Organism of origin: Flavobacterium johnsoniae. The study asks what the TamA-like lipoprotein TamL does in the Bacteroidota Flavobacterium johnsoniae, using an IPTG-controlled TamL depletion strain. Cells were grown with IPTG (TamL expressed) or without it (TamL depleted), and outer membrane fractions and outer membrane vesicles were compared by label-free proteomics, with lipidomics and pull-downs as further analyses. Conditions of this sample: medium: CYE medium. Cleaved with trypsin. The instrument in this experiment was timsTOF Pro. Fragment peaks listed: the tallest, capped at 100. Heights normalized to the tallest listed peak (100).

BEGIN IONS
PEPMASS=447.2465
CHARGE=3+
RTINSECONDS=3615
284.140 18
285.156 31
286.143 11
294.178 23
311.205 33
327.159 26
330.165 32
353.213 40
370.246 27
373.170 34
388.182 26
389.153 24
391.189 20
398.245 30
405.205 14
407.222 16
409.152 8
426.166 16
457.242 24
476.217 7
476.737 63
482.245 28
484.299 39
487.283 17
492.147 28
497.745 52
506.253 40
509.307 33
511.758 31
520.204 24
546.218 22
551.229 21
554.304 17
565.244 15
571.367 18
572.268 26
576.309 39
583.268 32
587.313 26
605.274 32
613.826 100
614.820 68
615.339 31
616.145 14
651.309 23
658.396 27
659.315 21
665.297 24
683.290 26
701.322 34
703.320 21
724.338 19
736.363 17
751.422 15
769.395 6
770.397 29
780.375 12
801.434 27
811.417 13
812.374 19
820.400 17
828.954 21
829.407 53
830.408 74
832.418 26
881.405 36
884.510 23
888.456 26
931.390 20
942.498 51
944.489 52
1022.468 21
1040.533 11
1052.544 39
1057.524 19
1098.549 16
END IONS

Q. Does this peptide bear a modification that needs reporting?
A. No, none.

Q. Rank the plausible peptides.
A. LGLNIKEDYFK (0.98)

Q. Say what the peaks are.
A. 294.178 y2, 457.242 y3, 572.268 y4, 701.322 y5, 829.407 y6, 942.498 y7, 613.826 y10^2, 398.245 b4, 683.290 y5-H2O, 812.374 y6-NH3, 576.309 y9-H2O^2, 311.205 b6-H2O^2, 751.422 b7-NH3, 370.246 a4, 285.156 internal-GLN, 373.170 internal-KED, 426.166 internal-DYF

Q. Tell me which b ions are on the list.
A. b4.

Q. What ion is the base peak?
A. That peak, m/z 613.826, is y10^2: the last 10 residues (GLNIKEDYFK), charge 2+.